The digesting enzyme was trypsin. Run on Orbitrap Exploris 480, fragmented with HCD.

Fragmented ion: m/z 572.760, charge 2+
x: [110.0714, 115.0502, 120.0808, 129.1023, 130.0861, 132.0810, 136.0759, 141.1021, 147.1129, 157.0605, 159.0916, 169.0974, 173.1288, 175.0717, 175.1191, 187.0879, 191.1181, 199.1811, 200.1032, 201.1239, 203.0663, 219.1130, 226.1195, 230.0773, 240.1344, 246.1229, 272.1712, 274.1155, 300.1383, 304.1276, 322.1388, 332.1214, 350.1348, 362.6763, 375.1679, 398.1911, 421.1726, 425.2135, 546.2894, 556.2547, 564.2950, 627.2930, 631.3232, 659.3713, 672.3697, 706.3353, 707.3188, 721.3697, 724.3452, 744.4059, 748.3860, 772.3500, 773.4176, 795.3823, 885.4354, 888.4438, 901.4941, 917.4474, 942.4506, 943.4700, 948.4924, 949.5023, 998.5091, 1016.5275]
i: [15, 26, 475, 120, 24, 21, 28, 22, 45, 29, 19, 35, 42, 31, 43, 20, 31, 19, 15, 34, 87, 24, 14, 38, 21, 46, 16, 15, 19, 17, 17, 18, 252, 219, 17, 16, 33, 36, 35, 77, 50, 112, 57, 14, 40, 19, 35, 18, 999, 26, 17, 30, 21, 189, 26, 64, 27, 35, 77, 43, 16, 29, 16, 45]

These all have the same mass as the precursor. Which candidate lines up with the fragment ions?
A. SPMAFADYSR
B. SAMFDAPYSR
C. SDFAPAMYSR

Answer: C
Matched b and y fragment ions: 2 for A, 2 for B and 12 for C.

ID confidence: 0.99
Peaks accounted for:
175.12,y1
425.21,y3
556.25,y4
627.29,y5
724.35,y6
362.68,y6 2+
795.38,y7
398.19,y7 2+
942.45,y8
203.07,b2
350.13,b3
421.17,b4
706.34,y6-H2O
707.32,y6-NH3
332.12,b3-H2O
175.07,a2
322.14,a3
141.10,AP-CO internal
169.10,AP internal
191.12,FA-CO internal
219.11,FA internal
240.13,APA internal
300.14,PAM internal
120.08,imm(F)
136.08,imm(Y)